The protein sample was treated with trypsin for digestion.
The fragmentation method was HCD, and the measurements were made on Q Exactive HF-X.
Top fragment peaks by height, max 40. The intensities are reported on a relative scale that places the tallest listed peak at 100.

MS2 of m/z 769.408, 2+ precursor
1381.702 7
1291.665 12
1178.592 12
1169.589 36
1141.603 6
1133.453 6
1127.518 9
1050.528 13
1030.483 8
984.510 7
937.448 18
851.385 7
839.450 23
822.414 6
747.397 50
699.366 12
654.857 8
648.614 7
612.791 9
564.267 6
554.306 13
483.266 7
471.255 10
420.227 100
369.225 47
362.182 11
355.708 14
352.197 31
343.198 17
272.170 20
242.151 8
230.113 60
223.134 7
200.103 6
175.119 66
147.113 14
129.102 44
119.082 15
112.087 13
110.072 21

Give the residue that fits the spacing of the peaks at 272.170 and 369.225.
Here the gap is 97.055, a match for proline (P) with its residue mass of 97.053.

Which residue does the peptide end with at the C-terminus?
Arginine (R).

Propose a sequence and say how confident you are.
TQLQLDERANPPR
Estimated probability: 99%

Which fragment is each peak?
112.087 [imm. R-NH3], 175.119 [y(1)], 230.113 [b(2)], 242.151 [QL internal], 272.170 [y(2)], 343.198 [b(3)], 352.197 [y(3)-NH3], 355.708 [y(6)++], 369.225 [y(3)], 420.227 [y(7)++], 471.255 [b(4)], 483.266 [y(4)], 554.306 [y(5)], 654.857 [y(11)++], 699.366 [b(6)], 822.414 [y(7)-NH3], 839.450 [y(7)], 937.448 [y(8)-NH3], 984.510 [b(8)], 1050.528 [y(9)-NH3], 1169.589 [b(10)], 1178.592 [y(10)-NH3], 1291.665 [y(11)-NH3]